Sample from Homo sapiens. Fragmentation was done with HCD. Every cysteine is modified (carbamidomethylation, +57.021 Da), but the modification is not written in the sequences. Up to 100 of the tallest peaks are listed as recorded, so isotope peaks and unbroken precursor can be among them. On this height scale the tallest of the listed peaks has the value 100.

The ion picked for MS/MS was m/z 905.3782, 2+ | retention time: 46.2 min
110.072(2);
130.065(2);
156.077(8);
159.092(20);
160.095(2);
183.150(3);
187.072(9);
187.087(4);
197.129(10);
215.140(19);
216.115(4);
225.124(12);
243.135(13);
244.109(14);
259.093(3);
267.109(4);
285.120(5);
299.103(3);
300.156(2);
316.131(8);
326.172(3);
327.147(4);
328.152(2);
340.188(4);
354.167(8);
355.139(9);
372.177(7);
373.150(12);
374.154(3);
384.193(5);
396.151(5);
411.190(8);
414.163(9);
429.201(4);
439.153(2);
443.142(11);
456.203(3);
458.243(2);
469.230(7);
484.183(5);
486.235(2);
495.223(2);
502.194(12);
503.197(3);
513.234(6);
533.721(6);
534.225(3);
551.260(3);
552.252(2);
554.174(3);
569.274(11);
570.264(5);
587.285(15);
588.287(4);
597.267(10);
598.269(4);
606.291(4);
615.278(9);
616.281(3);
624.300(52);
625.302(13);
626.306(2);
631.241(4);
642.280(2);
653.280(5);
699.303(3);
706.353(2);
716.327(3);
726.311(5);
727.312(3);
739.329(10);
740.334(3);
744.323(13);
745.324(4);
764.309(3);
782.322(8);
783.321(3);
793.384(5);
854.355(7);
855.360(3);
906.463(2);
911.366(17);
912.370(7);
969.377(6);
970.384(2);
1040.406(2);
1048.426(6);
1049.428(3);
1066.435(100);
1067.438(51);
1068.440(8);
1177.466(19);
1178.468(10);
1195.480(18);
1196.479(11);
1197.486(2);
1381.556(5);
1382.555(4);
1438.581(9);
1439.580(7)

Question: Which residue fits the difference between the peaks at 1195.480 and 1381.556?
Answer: Gap: 186.076 | Match: tryptophan (W) | Residue mass: 186.079

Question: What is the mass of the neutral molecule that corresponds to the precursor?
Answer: 1808.742 Da [(m/z − 1.00728) × 2].

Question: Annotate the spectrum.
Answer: y1 = 156.077; y2 = 285.120; y3 = 414.163; y5 = 624.300; y6 = 739.329; y7 = 854.355; y8 = 969.377; y9 = 1066.435; y9++ = 533.721; y10 = 1195.480; y11 = 1381.556; y12 = 1438.581; b2 = 243.135; b3 = 372.177; b4 = 429.201; b5 = 615.278; b6 = 744.323; y2-H2O = 267.109; y3-H2O = 396.151; y5-H2O = 606.291; y9-H2O = 1048.426; y10-H2O = 1177.466; b2-H2O = 225.124; b3-H2O = 354.167; b4-H2O = 411.190; b5-H2O = 597.267; b6-H2O = 726.311; a2 = 215.140; a5 = 587.285; a6 = 716.327; internal EG = 187.072; internal GW-CO = 216.115; internal GW = 244.109; internal EE = 259.093; internal LEG = 300.156; internal WE = 316.131; internal DPI = 326.172; internal PIE = 340.188; internal EGW-H2O = 355.139; internal EGW = 373.150; internal PDDD = 443.142; internal PIEE = 469.230; internal LEGW = 486.235; internal EGWE = 502.194; internal PDDDPI = 653.280; imm. H = 110.072; imm. W = 159.092; imm. W M+1 = 160.095; internal EGW M+1 = 374.154; internal EGWE M+1 = 503.197; y9++ M+1 = 534.225; a5 M+1 = 588.287; b5-H2O M+1 = 598.269; b5 M+1 = 616.281; y5 M+1 = 625.302; y5 M+2 = 626.306; b6-H2O M+1 = 727.312; y6 M+1 = 740.334; b6 M+1 = 745.324; y7 M+1 = 855.360; y8 M+1 = 970.384; y9-H2O M+1 = 1049.428; y9 M+1 = 1067.438; y9 M+2 = 1068.440; y10-H2O M+1 = 1178.468; y10 M+1 = 1196.479; y10 M+2 = 1197.486; y11 M+1 = 1382.555; y12 M+1 = 1439.580

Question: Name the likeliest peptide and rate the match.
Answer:
1. ELEGWEPDDDPIEEH 0.99